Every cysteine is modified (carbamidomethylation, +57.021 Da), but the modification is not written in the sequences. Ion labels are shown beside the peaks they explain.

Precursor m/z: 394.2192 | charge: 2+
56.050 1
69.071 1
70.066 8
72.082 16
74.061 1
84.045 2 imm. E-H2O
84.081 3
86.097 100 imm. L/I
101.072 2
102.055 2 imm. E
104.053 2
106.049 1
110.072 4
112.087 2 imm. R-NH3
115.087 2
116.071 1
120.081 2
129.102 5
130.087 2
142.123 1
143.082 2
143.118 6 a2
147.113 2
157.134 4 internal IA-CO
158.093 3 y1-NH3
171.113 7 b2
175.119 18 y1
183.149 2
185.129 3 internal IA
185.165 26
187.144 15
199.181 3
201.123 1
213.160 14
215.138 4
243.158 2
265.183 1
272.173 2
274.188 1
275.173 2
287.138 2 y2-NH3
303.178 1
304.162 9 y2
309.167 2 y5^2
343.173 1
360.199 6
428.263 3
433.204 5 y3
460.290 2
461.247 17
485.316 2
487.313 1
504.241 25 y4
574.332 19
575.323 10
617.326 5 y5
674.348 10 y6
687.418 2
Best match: LGIAEER [firm, 99%]
Monoisotopic mass: 786.4236 Da
Bond coverage: 6 of 6
Protein: Uncharacterized protein (FRAAL1382, Q0RQY2)
Position in protein: 284-290
Protein's organism: Frankia alni
Residues whose order the peaks leave open: none
Further peaks fit a co-eluting peptide: VLITGGAR (2+), giving b2 213.160, y3 303.178, y4 360.199, y5 461.247, y6 574.332, y7 687.418

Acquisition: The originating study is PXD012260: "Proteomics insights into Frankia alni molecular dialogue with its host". Sample organism: Frankia alni ACN14a. The sample: strain: ACN14a. Peptides were generated by digestion with trypsin. The mass spectrometer used for acquisition was Q Exactive.